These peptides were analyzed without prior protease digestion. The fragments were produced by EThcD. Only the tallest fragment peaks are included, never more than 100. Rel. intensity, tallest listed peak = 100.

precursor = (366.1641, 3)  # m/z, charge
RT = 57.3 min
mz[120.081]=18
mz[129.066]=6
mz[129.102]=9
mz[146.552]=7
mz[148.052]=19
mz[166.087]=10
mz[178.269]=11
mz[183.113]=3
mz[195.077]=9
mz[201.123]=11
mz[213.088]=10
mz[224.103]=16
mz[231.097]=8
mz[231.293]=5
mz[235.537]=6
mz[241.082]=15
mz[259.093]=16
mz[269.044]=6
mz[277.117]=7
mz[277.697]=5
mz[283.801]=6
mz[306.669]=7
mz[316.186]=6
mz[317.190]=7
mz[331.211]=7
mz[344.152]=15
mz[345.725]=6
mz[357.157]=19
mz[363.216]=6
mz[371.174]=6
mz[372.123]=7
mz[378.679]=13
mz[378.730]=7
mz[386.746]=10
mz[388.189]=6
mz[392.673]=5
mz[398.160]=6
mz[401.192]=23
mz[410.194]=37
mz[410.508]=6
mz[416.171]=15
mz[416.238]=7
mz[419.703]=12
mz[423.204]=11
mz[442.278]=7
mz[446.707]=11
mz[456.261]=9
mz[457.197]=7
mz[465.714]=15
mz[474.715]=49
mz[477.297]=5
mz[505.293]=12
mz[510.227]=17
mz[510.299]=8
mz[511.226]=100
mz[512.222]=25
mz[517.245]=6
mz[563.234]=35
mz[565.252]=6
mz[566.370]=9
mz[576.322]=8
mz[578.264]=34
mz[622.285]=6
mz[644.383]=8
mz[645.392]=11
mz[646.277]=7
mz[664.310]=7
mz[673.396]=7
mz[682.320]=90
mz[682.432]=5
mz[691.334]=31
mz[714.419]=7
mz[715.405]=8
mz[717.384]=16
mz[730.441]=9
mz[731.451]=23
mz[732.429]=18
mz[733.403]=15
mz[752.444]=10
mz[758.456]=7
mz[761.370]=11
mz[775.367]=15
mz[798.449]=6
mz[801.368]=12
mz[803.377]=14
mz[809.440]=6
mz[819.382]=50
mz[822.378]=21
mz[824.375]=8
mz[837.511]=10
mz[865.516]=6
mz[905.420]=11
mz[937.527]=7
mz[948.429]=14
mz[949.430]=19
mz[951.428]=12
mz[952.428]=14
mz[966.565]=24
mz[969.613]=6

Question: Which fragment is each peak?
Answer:
120.081: imm F
166.087: y1
231.097: a2
241.082: b2-H2O
259.093: b2
277.117: y2-H2O
372.123: b3-H2O
392.673: b6-H2O^2
410.194: c6^2
416.171: z3
419.703: y6^2
457.197: b7-H2O^2
474.715: c7^2
563.234: z4
682.320: c5
691.334: z5
819.382: c6
822.378: z6
948.429: c7
949.430: y7-H2O
951.428: z7
952.428: z7+H

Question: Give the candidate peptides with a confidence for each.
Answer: EEMKFHEF (very high)

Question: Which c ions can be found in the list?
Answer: c5, c6 and c7.

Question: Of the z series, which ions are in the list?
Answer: z3, z4, z5, z6 and z7.

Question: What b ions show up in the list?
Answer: b2.